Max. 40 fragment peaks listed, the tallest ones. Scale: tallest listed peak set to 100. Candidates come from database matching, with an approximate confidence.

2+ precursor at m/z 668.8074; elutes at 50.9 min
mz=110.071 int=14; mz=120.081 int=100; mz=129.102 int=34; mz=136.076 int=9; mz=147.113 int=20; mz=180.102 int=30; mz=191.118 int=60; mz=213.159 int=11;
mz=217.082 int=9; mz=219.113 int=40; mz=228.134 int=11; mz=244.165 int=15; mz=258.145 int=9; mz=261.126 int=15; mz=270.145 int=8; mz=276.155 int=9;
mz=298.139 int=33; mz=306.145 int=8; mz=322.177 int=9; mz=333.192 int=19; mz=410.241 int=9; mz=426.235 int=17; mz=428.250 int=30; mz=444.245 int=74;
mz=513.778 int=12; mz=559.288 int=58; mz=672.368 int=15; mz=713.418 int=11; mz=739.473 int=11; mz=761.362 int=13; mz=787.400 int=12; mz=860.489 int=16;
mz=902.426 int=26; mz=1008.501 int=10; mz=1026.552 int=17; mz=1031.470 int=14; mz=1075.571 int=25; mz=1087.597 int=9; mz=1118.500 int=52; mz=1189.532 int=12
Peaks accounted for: 147.113 (y1+ +K); 333.192 (y2+ +W); 559.288 (y4+ +PE); 672.368 (y5+ +L); 787.400 (y6+ +D); 902.426 (y7+ +N(+0.98)); 1031.470 (y8+ +E); 1118.500 (y9+ +S); 1189.532 (y10+ +A); 219.113 (b2+ +FA); 306.145 (b3+ +S); 129.102 (y1-H2O+); 191.118 (a2+); 217.082 (int(SE)); 120.081 (immonium F)
Best hit: FASEN(+0.98)DLPEWK (very high)
Mods: deamidation on N5 | Molecular formula: C61H85N13O21 | Calculated monoisotopic mass: 1335.5983 Da | Error: +1.5 ppm | Matched intensity: 53% | Backbone bonds with an ion: 9 of 10 | Stretches of unproven order: P8-E9

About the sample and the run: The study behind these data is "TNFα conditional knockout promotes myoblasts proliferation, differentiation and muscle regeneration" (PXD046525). The analysed material came from Mus musculus. Sample details: material: primary myoblasts; genotype: floxed control (Tnf flox); time: 2 days differentiation; extract: cytoplasmic protein fraction. enzyme=trypsin. Acquisition: HCD on Orbitrap Exploris 480.